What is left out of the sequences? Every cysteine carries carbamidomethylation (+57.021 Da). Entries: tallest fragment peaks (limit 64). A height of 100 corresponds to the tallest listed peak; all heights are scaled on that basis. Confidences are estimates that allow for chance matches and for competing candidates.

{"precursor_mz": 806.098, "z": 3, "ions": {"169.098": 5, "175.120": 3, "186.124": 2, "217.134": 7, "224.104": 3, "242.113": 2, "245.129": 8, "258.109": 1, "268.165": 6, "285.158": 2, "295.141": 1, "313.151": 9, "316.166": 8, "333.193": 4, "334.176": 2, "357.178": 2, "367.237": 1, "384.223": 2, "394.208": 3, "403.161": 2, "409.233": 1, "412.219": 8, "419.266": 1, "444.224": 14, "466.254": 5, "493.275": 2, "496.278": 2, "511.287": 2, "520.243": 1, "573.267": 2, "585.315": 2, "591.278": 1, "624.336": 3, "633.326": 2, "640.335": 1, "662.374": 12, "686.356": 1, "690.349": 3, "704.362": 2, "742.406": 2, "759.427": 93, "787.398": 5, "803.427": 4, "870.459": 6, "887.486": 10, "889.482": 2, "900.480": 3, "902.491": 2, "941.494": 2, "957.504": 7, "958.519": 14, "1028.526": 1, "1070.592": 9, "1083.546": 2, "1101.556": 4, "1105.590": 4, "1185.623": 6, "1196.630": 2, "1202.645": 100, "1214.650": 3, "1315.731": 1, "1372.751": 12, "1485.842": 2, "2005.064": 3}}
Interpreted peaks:
ion	m/z
int(PA)	169.098
y1	175.120
int(PF-CO)	217.134
b3-H2O	224.104
b3	242.113
int(PF)	245.129
int(EQ)	258.109
int(PAV)	268.165
a4	285.158
b4-H2O	295.141
b4	313.151
int(PFA)	316.166
int(YLG)	334.176
int(VEQ)	357.178
int(PAVV)	367.237
a5	384.223
b5-H2O	394.208
y3	409.233
b5	412.219
int(PFAQ)	444.224
y4	466.254
b6-H2O	493.275
int(PAVVE)	496.278
b6	511.287
int(VEQY)	520.243
int(PPVGPH)	585.315
int(PAVVEQ)	624.336
b7	640.335
y6	662.374
y7-NH3	742.406
y7	759.427
y8-NH3	870.459
y8	887.486
y9-NH3	941.494
y9	958.519
b11-H2O	1083.546
b11	1101.556
y10	1105.590
y11-NH3	1185.623
b12-H2O	1196.630
y11	1202.645
b12	1214.650
y12	1315.731
y13	1372.751
y14	1485.842
y18	2005.064
Suggested sequence: GSPAVVEQYLGIPFAQPPVGPHR
Conf.: firm
Formula: C112H170N30O30
Intensity explained: 88%
Residues the ladder does not order: G1-P3, Q8-Y9, P18-V19, P21-H22

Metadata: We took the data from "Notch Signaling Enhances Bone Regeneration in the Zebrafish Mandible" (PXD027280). Sample from Danio rerio. Sample conditions: material: regenerating mandible tissue. The enzyme used for digestion was trypsin. Tandem mass spectra were obtained on Q Exactive HF. Charge deconvolution was applied to those fragments whose charge was readable.